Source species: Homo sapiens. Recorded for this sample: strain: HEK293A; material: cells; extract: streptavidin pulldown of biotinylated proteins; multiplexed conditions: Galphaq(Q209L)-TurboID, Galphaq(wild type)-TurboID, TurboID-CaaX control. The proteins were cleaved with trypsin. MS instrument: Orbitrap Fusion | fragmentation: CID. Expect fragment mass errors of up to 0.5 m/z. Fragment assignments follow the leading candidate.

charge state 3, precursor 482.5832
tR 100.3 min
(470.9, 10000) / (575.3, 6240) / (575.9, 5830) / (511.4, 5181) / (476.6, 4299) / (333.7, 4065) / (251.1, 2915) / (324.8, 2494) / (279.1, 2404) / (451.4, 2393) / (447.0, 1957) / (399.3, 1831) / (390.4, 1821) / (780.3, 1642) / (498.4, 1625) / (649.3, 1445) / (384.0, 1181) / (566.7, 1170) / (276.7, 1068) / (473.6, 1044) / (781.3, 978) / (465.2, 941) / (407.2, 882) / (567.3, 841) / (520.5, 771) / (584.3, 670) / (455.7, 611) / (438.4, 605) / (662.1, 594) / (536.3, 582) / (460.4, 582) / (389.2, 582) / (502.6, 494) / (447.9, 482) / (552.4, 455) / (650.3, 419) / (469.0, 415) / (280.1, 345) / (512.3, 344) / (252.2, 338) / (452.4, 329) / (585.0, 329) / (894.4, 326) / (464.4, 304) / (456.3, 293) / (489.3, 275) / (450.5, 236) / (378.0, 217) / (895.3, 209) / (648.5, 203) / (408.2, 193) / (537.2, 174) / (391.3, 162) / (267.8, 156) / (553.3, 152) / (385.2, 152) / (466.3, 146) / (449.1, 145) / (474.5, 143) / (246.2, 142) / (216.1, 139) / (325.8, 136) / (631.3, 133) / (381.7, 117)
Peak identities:
251.1,a2
276.7,y2^2
279.1,b2
333.7,y3^2
389.2,b3-H2O
390.4,y4-H2O^2 or b6^2
399.3,y4^2
407.2,b3
408.2,b3 iso1
451.4,y1
452.4,y1 iso1
455.7,y5^2
476.6,prec-H2O^3
489.3,b8-H2O^2
498.4,b8^2
511.4,y6-H2O^2
520.5,y6^2
536.3,b4
537.2,b4 iso1
552.4,y2
553.3,y2 iso1
575.3,y7-H2O^2
584.3,y7^2
648.5,y3-H2O
649.3,b5
650.3,b5 iso1
780.3,b6
781.3,b6 iso1
894.4,b7
895.3,b7 iso1
Possible sequences:
#1 DYQELMNTK[TMTpro], 99%
Mods: a TMTpro tag on K9
Formula: C56[13C]7H101N13[15N]2O21S
Error: +5.9 ppm
Matched intensity: 58%
Backbone bonds with an ion: 7 of 8
Protein: Keratin, type II cytoskeletal 1 (KRT1, P04264)
Location: 464-472
Organism: Homo sapiens
Neutral mass: 1444.728 Da
Residues whose order the peaks leave open: D1-Y2